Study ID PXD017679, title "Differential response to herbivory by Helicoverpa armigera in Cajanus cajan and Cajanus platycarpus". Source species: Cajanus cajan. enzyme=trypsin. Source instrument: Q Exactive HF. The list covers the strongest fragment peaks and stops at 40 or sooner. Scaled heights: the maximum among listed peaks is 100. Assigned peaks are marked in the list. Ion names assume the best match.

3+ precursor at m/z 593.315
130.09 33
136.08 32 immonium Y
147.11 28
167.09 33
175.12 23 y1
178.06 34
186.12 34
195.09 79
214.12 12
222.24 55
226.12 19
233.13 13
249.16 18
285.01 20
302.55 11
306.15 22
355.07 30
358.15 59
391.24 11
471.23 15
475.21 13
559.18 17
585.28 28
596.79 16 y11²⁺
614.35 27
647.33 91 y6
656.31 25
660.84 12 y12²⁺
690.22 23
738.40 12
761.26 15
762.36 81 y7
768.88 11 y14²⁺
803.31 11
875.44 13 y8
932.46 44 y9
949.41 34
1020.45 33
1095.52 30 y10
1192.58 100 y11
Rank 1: IKTDKPYGIN[Deamidated]GGMNLR
Match confidence: near certain, 99%
Mods: deamidation on N10
Calculated mass: 1776.9193 Da
Share of listed intensity explained: 37%
Bonds covered: 9 of 15
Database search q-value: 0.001
From protein: Photosystem II 10 kDa polypeptide, chloroplastic (KK1_014449, A0A151SW65)
Species: Cajanus cajan
Order not shown by the fragments: I1-K2, T3-D4, G11-L15